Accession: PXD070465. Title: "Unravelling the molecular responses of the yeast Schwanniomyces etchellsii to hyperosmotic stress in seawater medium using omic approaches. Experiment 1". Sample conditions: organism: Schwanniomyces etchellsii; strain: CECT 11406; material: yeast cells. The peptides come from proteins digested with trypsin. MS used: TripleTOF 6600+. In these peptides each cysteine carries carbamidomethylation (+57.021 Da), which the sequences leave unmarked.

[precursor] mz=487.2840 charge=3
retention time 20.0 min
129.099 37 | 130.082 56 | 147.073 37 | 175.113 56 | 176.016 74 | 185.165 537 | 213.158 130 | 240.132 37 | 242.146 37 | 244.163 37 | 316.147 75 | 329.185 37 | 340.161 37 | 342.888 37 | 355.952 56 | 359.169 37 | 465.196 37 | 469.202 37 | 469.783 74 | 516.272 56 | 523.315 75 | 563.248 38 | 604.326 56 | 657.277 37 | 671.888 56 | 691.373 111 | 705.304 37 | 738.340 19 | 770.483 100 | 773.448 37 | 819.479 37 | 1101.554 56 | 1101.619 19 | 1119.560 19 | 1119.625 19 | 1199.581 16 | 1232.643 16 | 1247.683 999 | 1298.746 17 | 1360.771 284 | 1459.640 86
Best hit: VISDLLKSESGIAK
Probability: 90%
Modifications: none
Elemental formula: C64H114N16O22
Monoisotopic mass: 1458.8294 Da
Precursor mass error: +0.6 ppm
Intensity explained: 64%
Bonds covered: 5 of 13
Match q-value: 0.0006
Measured neutral mass: 1458.830 Da
Residues the ladder does not order: S3-D4, L5-K7, E9-K14
Fragment annotation: a2 (185.165) | b2 (213.158) | internal ISD (316.147) | y10++ (523.315) | y6 (604.326) | y13-H2O++ (671.888) | y7 (691.373) | y12 (1247.683) | y13 (1360.771)